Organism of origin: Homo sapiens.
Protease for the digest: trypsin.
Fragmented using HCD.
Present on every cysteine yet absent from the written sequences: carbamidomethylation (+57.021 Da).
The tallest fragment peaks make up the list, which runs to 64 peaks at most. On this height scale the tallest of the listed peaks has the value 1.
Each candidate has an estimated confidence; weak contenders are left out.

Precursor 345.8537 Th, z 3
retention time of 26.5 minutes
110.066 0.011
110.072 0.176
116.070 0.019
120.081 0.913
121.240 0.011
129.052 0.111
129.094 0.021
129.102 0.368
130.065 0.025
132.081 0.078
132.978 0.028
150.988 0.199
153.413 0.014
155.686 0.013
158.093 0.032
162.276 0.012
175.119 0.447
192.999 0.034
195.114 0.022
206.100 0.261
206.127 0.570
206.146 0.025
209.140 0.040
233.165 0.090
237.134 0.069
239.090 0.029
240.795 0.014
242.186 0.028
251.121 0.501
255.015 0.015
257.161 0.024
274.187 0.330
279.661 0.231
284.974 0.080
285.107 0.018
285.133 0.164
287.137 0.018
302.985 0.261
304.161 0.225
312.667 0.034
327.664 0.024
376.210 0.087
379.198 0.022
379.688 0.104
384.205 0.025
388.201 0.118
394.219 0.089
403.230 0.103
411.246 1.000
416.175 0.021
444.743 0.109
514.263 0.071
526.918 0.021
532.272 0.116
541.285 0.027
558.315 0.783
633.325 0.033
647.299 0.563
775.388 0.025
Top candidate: FLKN(deam)EVER 0.99
Mods: deamidation on N4 | Chemical formula: C46H74N12O15 | Calculated monoisotopic mass: 1034.5397 Da | Mass error: -0.4 ppm | Explained intensity: 34% | Protein: Coiled-coil domain-containing protein 6 (CCDC6, Q16204) | Residues: 264-271 | Taxon: Homo sapiens | Neutral mass: 1034.539 Da
Fragment annotation: 175.119 (y1), 304.161 (y2), 403.230 (y3), 532.272 (y4), 647.299 (y5), 775.388 (y6), 388.201 (y6²⁺), 444.743 (y7²⁺), 633.325 (b5), 158.093 (y1-NH3), 287.137 (y2-NH3), 514.263 (y4-H2O), 379.198 (y6-H2O²⁺), 379.688 (y6-NH3²⁺), 233.165 (a2), 120.081 (immonium F)